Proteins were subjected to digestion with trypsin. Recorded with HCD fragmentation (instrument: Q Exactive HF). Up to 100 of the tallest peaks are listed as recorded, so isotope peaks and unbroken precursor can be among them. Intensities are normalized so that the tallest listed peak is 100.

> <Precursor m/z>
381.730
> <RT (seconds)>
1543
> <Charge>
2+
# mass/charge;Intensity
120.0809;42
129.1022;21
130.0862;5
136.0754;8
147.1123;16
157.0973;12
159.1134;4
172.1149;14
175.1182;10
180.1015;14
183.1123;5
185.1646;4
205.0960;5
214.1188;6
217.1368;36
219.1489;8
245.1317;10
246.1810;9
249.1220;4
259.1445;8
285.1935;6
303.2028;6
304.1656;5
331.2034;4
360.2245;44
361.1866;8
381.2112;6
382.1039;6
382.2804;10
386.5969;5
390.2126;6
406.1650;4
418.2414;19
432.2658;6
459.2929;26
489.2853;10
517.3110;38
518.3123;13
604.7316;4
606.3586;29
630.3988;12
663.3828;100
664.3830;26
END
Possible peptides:
1) VGFVGGVK: 99%
Modifications: none; Formula: C36H59N9O9; Share of listed intensity explained: 58%; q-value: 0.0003; Observed mass: 761.445 Da; Order taken from the database: none
Fragment assignments: 120.08 is immonium F, 129.10 is a2+, 130.09 is y1-NH3+, 147.11 is y1+, 157.10 is b2+, 205.10 is int GF, 214.12 is int VGG, 246.18 is y2+, 285.19 is y3-H2O+, 303.20 is y3+, 304.17 is b3+, 360.22 is y4+, 361.19 is int GFVG, 459.29 is y5+, 606.36 is y6+, 663.38 is y7+, 664.38 is y7+ 13C